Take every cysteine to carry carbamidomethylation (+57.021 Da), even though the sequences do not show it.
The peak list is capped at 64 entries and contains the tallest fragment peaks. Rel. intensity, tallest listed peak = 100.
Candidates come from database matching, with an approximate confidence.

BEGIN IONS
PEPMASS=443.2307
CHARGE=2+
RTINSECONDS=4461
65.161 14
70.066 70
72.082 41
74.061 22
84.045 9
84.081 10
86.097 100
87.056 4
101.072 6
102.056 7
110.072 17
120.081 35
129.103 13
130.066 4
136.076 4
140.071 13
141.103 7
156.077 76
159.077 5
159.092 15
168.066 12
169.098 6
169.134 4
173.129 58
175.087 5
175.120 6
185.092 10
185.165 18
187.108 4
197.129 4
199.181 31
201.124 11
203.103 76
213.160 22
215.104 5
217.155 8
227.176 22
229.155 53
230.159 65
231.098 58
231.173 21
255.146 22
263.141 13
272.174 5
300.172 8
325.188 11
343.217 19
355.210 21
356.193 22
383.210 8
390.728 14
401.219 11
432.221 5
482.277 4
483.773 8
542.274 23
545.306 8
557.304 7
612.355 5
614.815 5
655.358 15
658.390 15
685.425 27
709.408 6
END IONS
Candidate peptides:
- TELWTVH [98%]
Mods: none; Chemical formula: C41H60N10O12; Precursor error: +8.6 ppm; Share of listed intensity explained: 42%; Bonds covered: 5 of 6; Taxon: Nematostella vectensis; Precursor neutral mass: 884.447 Da; Order taken from the database: T1-E2
Marked peaks: 72.08 (immonium V); 74.06 (a1); 84.05 (immonium E-H2O); 86.10 (immonium L/I); 102.06 (immonium E); 110.07 (immonium H); 156.08 (y1); 159.09 (immonium W); 203.10 (a2); 231.10 (b2); 255.15 (y2); 356.19 (y3); 383.21 (LWT-H2O internal); 401.22 (LWT internal); 542.27 (y4); 655.36 (y5)

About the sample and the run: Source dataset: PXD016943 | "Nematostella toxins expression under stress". The sample analysed here came from Nematostella vectensis. The study asks how abiotic stress affects venom (toxin) production in the sea anemone Nematostella vectensis from populations along a latitudinal cline. For proteomics, female polyps from a Massachusetts and a North Carolina population were exposed to a combined stress (heat, salinity, UV) or kept at control conditions, and their proteomes were compared by label-free quantification, with control and stress samples run in pairs and technical triplicates. Sample conditions: material: whole polyps (3 females pooled); strain: North Carolina population; treatment: control (20 °C, normal conditions). Enzyme: trypsin. The spectra come from Q Exactive, and fragmentation was by HCD.